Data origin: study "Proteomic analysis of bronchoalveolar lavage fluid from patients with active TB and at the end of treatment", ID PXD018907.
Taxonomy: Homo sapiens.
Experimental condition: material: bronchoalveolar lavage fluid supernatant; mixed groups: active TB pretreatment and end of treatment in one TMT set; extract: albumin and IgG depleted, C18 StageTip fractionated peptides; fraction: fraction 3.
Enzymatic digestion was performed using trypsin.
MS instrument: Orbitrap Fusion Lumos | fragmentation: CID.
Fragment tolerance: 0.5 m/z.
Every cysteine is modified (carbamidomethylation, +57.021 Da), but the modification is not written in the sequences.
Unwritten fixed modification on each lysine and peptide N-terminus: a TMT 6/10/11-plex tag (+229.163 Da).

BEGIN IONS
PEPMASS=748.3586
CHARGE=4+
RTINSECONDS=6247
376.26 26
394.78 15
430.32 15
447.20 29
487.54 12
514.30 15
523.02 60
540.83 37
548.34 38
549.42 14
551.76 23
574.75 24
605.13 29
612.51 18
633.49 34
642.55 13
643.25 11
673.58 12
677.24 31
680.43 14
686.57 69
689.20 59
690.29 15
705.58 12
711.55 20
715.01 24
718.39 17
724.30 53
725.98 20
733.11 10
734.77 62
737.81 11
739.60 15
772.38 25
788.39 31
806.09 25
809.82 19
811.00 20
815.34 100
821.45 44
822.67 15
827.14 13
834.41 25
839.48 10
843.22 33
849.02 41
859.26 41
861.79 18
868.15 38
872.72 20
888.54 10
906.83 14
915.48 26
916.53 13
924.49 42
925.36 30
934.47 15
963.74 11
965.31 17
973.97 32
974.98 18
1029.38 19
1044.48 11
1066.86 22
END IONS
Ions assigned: 376.26 y(1), 447.20 y(2), 548.34 y(3), 677.24 y(4), 821.45 y(6), 934.47 y(7), 868.15 y(14)^2+, 924.49 y(15)^2+, 973.97 y(16)^2+, 1066.86 y(18)^2+, 689.20 b(5), 788.39 b(6), 1044.48 b(9), 686.57 b(12)^2+, 715.01 b(13)^2+, 827.14 b(15)^2+, 906.83 b(16)^2+, 963.74 b(17)^2+, 430.32 b(2) or y(2)-NH3, 549.42 y(3) isotope, 690.29 b(5) isotope
Possible identities:
#1 AEGSDVANAVLDGADCIMLSGETAK, carrying a calcium ion in place of two protons (+37.947 Da) at an undetermined site | high
Taxon: Homo sapiens; Precursor neutral mass: 2989.405 Da